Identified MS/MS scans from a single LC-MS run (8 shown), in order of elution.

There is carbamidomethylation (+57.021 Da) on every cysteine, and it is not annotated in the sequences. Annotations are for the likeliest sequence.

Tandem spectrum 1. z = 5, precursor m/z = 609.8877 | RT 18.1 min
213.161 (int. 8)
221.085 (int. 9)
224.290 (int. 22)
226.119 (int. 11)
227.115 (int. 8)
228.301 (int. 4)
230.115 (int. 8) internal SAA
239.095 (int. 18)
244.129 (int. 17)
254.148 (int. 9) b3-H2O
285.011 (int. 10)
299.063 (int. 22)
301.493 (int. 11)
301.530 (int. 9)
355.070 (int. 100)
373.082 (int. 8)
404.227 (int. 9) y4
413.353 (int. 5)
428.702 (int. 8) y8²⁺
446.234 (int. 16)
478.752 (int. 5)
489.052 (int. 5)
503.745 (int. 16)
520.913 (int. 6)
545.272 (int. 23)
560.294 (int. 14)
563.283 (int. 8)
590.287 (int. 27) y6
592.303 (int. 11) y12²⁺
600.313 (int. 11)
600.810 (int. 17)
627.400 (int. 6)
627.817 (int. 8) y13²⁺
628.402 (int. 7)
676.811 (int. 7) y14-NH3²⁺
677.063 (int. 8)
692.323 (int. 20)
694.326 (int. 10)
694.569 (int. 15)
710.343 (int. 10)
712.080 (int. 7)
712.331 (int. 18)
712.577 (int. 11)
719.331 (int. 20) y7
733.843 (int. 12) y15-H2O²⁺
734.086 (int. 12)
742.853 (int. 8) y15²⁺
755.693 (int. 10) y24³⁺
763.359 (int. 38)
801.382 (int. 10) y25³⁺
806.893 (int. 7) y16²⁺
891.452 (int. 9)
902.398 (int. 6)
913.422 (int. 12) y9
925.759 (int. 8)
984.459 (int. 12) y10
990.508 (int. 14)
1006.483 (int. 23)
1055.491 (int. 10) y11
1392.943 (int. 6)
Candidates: {"LSAAADDHHGASATGAKDDAKAAGHEGEAASR": 0.90}
Mods: none | Theoretical neutral mass: 3044.3932 Da | Cleavages seen: 13 of 31 | Measured neutral mass: 3044.402 Da
Looks chimeric with: VLDKAEATSER (2+), giving b2 213.161, y5 563.283, y6 692.323, y7 763.359, y9 1006.483

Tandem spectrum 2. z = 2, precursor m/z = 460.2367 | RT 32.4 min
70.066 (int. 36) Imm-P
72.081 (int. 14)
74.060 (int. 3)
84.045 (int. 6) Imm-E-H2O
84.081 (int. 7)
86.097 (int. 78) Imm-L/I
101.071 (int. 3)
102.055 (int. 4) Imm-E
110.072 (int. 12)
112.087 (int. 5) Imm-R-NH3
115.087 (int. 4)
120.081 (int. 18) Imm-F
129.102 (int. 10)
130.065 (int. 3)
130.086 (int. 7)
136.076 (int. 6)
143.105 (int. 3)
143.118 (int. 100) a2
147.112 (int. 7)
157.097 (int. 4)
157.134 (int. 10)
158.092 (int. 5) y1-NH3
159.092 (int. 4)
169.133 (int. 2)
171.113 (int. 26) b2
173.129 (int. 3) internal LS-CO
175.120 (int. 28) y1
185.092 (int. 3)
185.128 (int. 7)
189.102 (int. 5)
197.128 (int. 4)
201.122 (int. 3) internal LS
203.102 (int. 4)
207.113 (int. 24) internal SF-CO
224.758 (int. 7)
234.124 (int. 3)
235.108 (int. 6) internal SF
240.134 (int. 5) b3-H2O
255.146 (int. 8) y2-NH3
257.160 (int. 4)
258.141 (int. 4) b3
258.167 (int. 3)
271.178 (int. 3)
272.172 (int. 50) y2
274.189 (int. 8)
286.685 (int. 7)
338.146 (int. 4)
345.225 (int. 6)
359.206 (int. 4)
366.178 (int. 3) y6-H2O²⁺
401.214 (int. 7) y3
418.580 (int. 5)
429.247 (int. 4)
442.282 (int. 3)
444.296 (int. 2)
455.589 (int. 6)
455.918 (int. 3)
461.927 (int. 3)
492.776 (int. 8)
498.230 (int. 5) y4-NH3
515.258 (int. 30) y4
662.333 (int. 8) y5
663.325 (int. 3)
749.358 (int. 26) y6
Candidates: {"GLSFNEPR": 0.99}
Mods: none | Theoretical neutral mass: 918.4559 Da | Cleavages seen: 6 of 7 | Measured neutral mass: 918.459 Da

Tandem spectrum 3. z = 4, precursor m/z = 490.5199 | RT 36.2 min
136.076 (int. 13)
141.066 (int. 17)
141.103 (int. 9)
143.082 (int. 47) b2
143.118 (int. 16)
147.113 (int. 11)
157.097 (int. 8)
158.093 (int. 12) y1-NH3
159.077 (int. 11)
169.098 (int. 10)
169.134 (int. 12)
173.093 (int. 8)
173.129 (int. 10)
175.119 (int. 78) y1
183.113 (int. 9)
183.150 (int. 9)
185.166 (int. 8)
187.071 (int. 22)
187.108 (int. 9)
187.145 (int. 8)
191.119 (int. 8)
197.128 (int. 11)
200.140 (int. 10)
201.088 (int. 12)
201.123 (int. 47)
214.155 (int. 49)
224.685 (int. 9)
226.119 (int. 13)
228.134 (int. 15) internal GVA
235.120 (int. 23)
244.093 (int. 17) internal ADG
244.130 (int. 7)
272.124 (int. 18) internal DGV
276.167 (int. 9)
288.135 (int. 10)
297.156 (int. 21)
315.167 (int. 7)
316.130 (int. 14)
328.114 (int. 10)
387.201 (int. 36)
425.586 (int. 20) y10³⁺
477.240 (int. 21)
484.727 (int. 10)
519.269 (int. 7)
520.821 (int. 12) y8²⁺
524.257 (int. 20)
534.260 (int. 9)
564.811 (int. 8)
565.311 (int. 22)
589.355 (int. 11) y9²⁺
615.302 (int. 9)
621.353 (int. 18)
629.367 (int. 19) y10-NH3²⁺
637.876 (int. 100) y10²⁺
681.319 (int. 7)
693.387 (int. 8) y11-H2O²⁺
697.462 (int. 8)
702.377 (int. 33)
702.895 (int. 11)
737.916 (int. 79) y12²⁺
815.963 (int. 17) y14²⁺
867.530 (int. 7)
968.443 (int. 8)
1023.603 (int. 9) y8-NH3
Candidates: {"AAADGVAEPHQLQQLVRR": 0.90}
Mods: none | Theoretical neutral mass: 1958.0446 Da | Cleavages seen: 7 of 17 | Measured neutral mass: 1958.050 Da

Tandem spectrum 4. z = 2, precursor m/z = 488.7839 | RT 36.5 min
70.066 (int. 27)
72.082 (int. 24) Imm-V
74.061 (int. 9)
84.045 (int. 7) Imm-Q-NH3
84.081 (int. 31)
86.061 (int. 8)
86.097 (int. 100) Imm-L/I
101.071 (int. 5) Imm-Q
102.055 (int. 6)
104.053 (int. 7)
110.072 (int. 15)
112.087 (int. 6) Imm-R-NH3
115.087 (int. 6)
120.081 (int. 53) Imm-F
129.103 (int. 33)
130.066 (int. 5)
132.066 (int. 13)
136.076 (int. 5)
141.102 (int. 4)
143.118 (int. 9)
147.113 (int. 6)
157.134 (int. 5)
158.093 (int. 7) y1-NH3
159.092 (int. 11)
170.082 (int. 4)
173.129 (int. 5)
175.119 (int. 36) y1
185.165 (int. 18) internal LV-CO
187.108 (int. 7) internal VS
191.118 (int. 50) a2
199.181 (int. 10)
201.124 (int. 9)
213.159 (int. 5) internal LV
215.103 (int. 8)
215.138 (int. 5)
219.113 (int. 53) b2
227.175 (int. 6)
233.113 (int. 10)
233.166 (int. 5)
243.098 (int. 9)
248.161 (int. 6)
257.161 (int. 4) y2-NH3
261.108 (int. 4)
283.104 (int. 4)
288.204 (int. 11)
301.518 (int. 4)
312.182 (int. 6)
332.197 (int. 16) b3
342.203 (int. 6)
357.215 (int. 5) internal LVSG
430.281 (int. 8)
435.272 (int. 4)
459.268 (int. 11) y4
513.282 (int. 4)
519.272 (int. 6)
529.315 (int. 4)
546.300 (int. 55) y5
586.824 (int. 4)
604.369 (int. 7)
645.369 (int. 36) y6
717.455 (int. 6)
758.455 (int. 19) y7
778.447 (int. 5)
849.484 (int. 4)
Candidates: {"AFLVSGQVR": 0.99}
Mods: none | Theoretical neutral mass: 975.5502 Da | Cleavages seen: 5 of 8 | Measured neutral mass: 975.553 Da

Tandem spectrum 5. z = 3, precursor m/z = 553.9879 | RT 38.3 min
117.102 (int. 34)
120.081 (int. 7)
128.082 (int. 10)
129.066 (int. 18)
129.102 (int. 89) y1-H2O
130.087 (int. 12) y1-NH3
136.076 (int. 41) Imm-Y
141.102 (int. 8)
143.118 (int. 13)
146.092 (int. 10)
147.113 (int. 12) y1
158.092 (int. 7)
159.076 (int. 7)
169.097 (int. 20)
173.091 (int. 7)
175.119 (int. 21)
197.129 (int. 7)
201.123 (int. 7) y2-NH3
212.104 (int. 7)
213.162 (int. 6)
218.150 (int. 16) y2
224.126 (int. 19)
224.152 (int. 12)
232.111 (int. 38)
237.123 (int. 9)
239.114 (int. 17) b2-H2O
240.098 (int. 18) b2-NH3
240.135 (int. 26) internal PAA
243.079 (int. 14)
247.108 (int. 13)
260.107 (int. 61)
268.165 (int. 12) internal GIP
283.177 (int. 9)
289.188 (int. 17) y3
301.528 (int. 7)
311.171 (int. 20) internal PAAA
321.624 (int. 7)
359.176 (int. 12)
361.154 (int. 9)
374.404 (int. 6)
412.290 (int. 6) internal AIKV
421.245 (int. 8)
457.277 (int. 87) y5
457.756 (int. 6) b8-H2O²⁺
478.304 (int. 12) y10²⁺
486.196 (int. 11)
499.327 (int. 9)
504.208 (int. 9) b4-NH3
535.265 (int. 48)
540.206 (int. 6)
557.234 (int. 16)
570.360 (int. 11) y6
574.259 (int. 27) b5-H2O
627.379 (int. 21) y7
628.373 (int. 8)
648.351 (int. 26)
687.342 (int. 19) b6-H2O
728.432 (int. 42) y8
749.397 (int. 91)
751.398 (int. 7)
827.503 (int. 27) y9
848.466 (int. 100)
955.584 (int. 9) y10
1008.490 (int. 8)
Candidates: {"QQYTAIKVTGIPAAAK": 0.99}
Mods: none | Theoretical neutral mass: 1658.9356 Da | Cleavages seen: 9 of 15 | Measured neutral mass: 1658.942 Da

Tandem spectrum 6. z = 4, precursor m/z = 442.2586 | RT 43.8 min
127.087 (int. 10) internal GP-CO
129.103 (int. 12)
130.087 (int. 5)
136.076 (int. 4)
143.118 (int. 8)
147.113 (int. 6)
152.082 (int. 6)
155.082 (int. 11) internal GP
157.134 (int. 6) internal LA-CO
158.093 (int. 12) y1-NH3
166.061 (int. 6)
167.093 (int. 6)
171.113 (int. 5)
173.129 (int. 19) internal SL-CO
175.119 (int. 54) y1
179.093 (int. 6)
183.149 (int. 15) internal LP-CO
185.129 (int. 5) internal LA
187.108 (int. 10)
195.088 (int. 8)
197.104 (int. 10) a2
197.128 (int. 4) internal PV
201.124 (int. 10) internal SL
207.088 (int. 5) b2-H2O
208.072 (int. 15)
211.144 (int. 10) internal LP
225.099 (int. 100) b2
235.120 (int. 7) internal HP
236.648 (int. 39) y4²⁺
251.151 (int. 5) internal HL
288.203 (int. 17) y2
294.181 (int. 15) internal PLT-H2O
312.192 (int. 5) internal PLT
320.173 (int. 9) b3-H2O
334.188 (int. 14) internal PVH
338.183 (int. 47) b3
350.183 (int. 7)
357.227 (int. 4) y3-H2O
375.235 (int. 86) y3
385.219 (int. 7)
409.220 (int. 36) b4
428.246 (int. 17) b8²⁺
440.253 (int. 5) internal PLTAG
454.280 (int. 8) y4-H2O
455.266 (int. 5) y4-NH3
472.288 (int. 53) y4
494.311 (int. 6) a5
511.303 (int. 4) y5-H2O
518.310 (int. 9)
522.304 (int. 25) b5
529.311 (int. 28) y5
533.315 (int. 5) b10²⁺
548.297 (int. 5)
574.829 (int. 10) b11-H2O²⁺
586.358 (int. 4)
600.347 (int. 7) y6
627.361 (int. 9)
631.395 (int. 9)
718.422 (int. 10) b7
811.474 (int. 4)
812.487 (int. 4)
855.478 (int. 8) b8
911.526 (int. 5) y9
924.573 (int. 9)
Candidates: {"SHLALPVHPLTAGPSLR": 0.99}
Mods: none | Theoretical neutral mass: 1764.9999 Da | Cleavages seen: 13 of 16 | Measured neutral mass: 1765.005 Da

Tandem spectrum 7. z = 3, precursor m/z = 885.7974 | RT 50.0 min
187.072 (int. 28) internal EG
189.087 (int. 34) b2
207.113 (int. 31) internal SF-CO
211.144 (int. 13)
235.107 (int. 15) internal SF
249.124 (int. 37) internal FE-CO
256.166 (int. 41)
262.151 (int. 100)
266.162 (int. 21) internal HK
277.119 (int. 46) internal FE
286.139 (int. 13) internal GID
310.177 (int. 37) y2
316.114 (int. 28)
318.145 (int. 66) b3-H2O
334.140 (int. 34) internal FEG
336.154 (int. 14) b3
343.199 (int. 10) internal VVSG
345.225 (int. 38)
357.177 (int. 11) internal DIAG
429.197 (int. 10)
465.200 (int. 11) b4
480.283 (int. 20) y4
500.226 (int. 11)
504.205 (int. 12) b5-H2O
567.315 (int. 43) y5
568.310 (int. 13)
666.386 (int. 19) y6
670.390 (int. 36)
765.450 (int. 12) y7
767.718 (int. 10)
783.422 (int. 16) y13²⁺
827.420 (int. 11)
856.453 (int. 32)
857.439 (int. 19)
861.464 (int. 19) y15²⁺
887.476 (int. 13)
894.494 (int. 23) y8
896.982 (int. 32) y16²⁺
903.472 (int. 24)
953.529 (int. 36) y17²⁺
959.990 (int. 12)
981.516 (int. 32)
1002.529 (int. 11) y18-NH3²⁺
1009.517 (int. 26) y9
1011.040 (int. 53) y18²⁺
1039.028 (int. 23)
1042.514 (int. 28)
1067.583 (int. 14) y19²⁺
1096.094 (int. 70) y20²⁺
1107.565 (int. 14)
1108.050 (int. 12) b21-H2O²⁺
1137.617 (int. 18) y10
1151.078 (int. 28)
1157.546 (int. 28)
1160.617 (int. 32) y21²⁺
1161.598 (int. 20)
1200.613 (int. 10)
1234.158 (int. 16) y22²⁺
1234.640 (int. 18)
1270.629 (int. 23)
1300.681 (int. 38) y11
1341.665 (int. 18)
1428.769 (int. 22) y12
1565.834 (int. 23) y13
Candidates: {"TSFEGIDIAGVHKYKDEVVSGLYK": 0.99}
Mods: none | Theoretical neutral mass: 2654.3592 Da | Cleavages seen: 19 of 23 | Measured neutral mass: 2654.370 Da

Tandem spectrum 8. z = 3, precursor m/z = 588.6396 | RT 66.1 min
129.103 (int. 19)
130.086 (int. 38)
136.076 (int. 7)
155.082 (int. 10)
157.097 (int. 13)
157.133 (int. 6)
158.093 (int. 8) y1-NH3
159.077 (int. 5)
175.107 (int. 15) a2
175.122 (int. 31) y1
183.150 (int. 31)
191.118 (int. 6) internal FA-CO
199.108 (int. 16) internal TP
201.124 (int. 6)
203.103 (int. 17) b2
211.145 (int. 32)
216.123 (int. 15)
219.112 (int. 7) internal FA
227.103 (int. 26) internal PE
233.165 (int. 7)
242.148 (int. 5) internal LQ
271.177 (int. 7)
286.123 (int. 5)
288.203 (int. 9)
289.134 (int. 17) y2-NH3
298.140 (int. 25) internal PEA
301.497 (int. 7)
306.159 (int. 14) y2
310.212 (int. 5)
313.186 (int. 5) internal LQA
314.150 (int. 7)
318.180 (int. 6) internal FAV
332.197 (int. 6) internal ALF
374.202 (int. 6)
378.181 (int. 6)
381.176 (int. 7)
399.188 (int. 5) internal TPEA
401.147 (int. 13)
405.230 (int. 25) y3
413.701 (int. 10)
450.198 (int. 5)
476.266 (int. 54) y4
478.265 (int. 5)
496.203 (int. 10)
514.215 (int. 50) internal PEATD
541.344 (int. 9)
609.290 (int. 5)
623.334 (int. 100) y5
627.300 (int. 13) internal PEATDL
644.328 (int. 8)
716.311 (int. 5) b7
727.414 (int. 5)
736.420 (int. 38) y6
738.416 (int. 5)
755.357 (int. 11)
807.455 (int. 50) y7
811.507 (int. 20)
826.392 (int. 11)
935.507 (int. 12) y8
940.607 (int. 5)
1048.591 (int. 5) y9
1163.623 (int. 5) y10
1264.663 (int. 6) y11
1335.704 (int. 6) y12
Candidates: {"TTPEATDLQALFAVMR": 0.99}
Mods: none | Theoretical neutral mass: 1762.8924 Da | Cleavages seen: 13 of 15 | Measured neutral mass: 1762.897 Da

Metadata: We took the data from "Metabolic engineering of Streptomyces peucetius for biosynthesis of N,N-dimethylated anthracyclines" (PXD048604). Organism(s): Streptomyces peucetius subsp. caesius. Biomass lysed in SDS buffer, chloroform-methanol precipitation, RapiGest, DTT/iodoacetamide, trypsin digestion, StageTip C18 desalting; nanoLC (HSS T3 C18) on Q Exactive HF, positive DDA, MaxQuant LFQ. Proteins were subjected to digestion with trypsin. MS2 spectra: HCD, acquired on Q Exactive HF.